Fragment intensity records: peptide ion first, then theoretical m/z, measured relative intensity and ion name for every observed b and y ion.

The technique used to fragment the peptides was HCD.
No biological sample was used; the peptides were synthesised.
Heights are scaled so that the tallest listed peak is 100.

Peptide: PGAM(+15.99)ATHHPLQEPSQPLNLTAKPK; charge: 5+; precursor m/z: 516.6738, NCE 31
[147.113, 15%] = y1; [155.081, 9%] = b2; [226.119, 8%] = b3; [244.166, 55%] = y2; [272.676, 4%] = y5^2+
[327.875, 11%] = y9^3+; [329.218, 3%] = y6^2+; [372.261, 11%] = y3; [373.154, 3%] = b4; [386.240, 2%] = y7^2+
[386.522, 18%] = b11^3+; [410.182, 28%] = b8^2+; [429.536, 19%] = b12^3+; [431.922, 7%] = y12^3+; [442.782, 4%] = y8^2+
[443.298, 23%] = y4; [444.191, 2%] = b5; [458.708, 9%] = b9^2+; [461.887, 16%] = b13^3+; [490.898, 19%] = b14^3+
[491.308, 78%] = y9^2+; [515.250, 43%] = b10^2+; [544.345, 47%] = y5; [555.338, 3%] = y10^2+; [579.280, 56%] = b11^2+
[598.854, 6%] = y11^2+; [643.801, 100%] = b12^2+; [647.380, 23%] = y12^2+; [657.429, 20%] = y6; [682.298, 15%] = b7
[692.327, 4%] = b13^2+; [735.843, 9%] = b14^2+; [771.472, 45%] = y7; [799.873, 8%] = b15^2+; [819.357, 18%] = b8
[884.556, 9%] = y8; [981.609, 21%] = y9; [1029.493, 3%] = b10

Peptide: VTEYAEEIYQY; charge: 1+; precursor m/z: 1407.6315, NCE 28
[201.123, 4%] = b2; [310.140, 9%] = y2; [330.166, 8%] = b3; [473.203, 9%] = y3; [564.266, 22%] = b5
[586.287, 1%] = y4; [693.309, 35%] = b6; [822.352, 100%] = b7; [935.436, 45%] = b8; [1098.499, 12%] = b9
[1226.558, 3%] = b10

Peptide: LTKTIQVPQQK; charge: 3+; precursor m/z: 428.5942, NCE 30
[147.113, 6%] = y1; [215.139, 9%] = b2; [250.645, 25%] = y4^2+; [275.171, 16%] = y2; [343.234, 2%] = b3
[403.230, 6%] = y3; [444.282, 5%] = b4; [500.283, 100%] = y4; [535.322, 5%] = y9^2+; [557.366, 4%] = b5
[585.846, 6%] = y10^2+; [599.351, 13%] = y5; [685.424, 15%] = b6; [727.410, 4%] = y6; [840.494, 4%] = y7
[941.541, 7%] = y8

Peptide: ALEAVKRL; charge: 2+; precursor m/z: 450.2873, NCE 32
[185.128, 40%] = b2; [258.187, 2%] = y4^2+; [288.203, 7%] = y2; [293.705, 9%] = y5^2+; [314.171, 13%] = b3
[358.227, 24%] = y6^2+; [384.740, 2%] = b7^2+; [385.208, 4%] = b4; [414.769, 24%] = y7^2+; [416.298, 22%] = y3
[515.366, 27%] = y4; [586.404, 67%] = y5; [715.446, 100%] = y6; [828.530, 4%] = y7

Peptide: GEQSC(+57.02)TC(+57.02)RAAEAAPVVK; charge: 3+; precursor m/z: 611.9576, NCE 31
[147.113, 50%] = y1; [173.128, 6%] = y3^2+; [187.071, 47%] = b2; [246.181, 31%] = y2; [315.130, 9%] = b3
[402.162, 6%] = b4; [442.302, 38%] = y4; [506.301, 5%] = y10^2+; [513.340, 11%] = y5; [584.377, 20%] = y6
[586.316, 20%] = y11^2+; [636.840, 36%] = y12^2+; [713.419, 17%] = y7; [716.855, 34%] = y13^2+; [760.371, 100%] = y14^2+
[784.456, 5%] = y8; [824.401, 49%] = y15^2+

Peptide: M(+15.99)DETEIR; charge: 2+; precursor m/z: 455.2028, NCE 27
[175.119, 27%] = y1; [259.650, 3%] = y4^2+; [263.070, 49%] = b2; [288.203, 42%] = y2; [392.112, 19%] = b3
[417.246, 42%] = y3; [518.293, 100%] = y4; [647.336, 71%] = y5; [762.363, 63%] = y6

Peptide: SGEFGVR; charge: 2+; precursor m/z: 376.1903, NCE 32
[145.061, 40%] = b2; [175.119, 36%] = y1; [239.642, 4%] = y4^2+; [274.103, 13%] = b3; [274.187, 6%] = y2
[304.164, 2%] = y5^2+; [331.209, 67%] = y3; [478.277, 100%] = y4; [607.320, 33%] = y5; [664.341, 34%] = y6

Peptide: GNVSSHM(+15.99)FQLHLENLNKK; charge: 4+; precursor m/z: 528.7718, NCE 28
[147.113, 10%] = y1; [172.072, 33%] = b2; [271.140, 6%] = b3; [275.208, 1%] = y2; [389.251, 3%] = y3
[429.756, 1%] = y7^2+; [498.285, 6%] = y8^2+; [554.827, 5%] = y9^2+; [556.628, 19%] = y13^3+; [575.279, 1%] = b15^3+
[585.638, 49%] = y14^3+; [614.649, 100%] = y15^3+; [616.378, 1%] = y5; [618.857, 2%] = y10^2+; [647.672, 59%] = y16^3+
[692.391, 7%] = y11^2+; [745.420, 6%] = y6; [765.909, 10%] = y12^2+; [834.438, 3%] = y13^2+; [858.504, 6%] = y7
[877.954, 1%] = y14^2+; [995.563, 1%] = y8

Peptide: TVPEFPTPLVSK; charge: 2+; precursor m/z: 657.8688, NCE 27
[147.113, 1%] = y1; [201.123, 6%] = b2; [234.145, 2%] = y2; [444.763, 3%] = y8^2+; [543.350, 2%] = y5
[557.811, 100%] = y10^2+; [741.451, 22%] = y7; [888.519, 17%] = y8; [1017.562, 4%] = y9; [1114.614, 14%] = y10

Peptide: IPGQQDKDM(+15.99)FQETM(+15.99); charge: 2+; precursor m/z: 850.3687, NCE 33
[166.053, 84%] = y1; [211.144, 11%] = b2; [267.101, 100%] = y2; [268.166, 4%] = b3; [396.144, 10%] = y3
[396.224, 11%] = b4; [515.237, 6%] = b9^2+; [524.202, 6%] = y4; [524.283, 6%] = b5; [588.771, 4%] = b10^2+
[639.310, 12%] = b6; [652.801, 7%] = b11^2+; [717.322, 10%] = b12^2+; [767.846, 5%] = b13^2+; [793.827, 19%] = y13^2+
[882.432, 9%] = b8; [1029.467, 6%] = b9; [1176.535, 12%] = b10; [1304.594, 8%] = b11; [1433.637, 5%] = b12

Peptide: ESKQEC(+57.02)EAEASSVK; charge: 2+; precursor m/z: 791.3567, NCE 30
[147.113, 33%] = y1; [217.082, 2%] = b2; [246.181, 15%] = y2; [333.213, 22%] = y3; [345.177, 16%] = b3
[420.245, 27%] = y4; [473.235, 29%] = b4; [491.282, 42%] = y5; [546.219, 2%] = b9^2+; [581.738, 7%] = b10^2+
[602.278, 15%] = b5; [619.272, 2%] = y11^2+; [620.325, 23%] = y6; [683.319, 100%] = y12^2+; [691.362, 32%] = y7
[726.835, 67%] = y13^2+; [762.309, 5%] = b6; [820.405, 26%] = y8; [891.351, 6%] = b7; [962.388, 6%] = b8
[980.435, 71%] = y9; [1091.431, 20%] = b9; [1109.478, 92%] = y10; [1162.468, 5%] = b10; [1237.536, 65%] = y11
[1249.500, 3%] = b11; [1336.532, 4%] = b12; [1365.631, 2%] = y12; [1435.601, 5%] = b13